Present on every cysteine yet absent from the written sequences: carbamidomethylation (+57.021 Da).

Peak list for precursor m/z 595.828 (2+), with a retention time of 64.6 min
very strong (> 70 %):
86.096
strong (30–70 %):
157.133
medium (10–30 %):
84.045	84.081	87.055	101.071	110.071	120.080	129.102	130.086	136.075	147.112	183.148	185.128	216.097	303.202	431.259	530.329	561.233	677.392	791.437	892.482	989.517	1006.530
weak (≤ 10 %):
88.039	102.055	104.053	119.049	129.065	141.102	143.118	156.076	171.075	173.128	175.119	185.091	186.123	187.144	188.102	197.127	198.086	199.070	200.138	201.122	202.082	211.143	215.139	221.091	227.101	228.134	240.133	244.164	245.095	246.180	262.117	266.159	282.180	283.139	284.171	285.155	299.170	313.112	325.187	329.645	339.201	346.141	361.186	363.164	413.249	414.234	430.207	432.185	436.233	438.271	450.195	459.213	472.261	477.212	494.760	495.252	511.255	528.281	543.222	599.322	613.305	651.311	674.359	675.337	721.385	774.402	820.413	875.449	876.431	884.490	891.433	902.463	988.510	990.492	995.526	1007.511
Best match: ALNTNFVQGVK
P(correct): 99%
Elemental formula: C53H87N15O16 | Calculated mass: 1189.6455 Da | Matched intensity: 61% | Bond coverage: 9 of 10 | Protein: Thiaminase-2/PQQC domain-containing protein (MEDL_62801, A0A8S3VBT5) | Precursor neutral mass: 1189.641 Da | Residues whose order the peaks leave open: A1-L2
Ion assignments: y(1) +K = 147.112; y(2) +V = 246.180; y(3) +G = 303.202; y(4) +Q = 431.259; y(5) +V = 530.329; y(6) +F = 677.392; y(6)++ = 339.201; y(7) +N = 791.437; y(8) +T = 892.482; y(9) +N = 1006.530; b(2) +AL = 185.128; b(3) +N = 299.170; y(1)-H2O = 129.102; y(1)-NH3 = 130.086; y(4)-H2O = 413.249; y(4)-NH3 = 414.234; y(9)-H2O = 988.510; y(9)-H2O++ = 494.760; y(9)-NH3++ = 495.252; a(2) = 157.133; NT-CO internal = 188.102; NT-H2O internal = 198.086; LN-CO internal = 200.138; NT internal = 216.097; LN internal = 228.134; NF internal = 262.117; VQG internal = 285.155; NFV internal = 361.186; TNF internal = 363.164; imm(Q-NH3) = 84.045; imm(K-NH3) = 84.081; imm(L/I) = 86.096; imm(N) = 87.055; imm(Q) = 101.071; imm(F) = 120.080

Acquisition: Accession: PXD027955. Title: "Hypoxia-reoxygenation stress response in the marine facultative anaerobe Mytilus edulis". The origin of the sample is Mytilus edulis. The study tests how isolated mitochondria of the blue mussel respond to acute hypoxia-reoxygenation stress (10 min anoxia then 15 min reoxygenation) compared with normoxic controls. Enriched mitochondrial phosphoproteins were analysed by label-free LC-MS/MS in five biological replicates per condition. Digestion of the proteins employed trypsin. Instrument: Q Exactive.